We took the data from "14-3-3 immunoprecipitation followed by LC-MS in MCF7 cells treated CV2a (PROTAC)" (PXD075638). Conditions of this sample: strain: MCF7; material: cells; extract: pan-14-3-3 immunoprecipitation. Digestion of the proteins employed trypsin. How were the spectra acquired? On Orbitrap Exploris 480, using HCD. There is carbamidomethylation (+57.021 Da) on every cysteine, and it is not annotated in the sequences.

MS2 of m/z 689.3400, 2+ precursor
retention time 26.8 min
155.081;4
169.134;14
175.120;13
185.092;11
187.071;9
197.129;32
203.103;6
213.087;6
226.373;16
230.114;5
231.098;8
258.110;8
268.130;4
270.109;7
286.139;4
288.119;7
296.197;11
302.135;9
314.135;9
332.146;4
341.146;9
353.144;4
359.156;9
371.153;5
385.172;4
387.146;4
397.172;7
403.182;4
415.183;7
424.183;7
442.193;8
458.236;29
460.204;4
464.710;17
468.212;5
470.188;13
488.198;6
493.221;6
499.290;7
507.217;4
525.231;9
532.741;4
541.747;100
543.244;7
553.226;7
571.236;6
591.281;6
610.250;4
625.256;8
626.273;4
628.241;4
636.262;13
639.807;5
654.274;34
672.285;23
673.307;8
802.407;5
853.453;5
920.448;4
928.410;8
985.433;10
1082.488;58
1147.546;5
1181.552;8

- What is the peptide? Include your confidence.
  1. VPVPGPGSGGN[Deamidated]GPER (fairly high)

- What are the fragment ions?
  155.081: PG internal, 169.134: a2, 175.120: y1, 197.129: b2, 270.109: N[Deamidated]GP internal, 296.197: b3, 458.236: y4, 464.710: y10²⁺, 493.221: y11²⁺, 532.741: y12-H2O²⁺, 541.747: y12²⁺, 591.281: y13²⁺, 639.807: y14²⁺, 920.448: b11, 928.410: y10, 985.433: y11, 1082.488: y12, 1181.552: y13

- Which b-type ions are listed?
  b2, b3 and b11.

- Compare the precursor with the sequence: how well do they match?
  That is an error of -2.2 ppm, since the calculated m/z is 689.3415.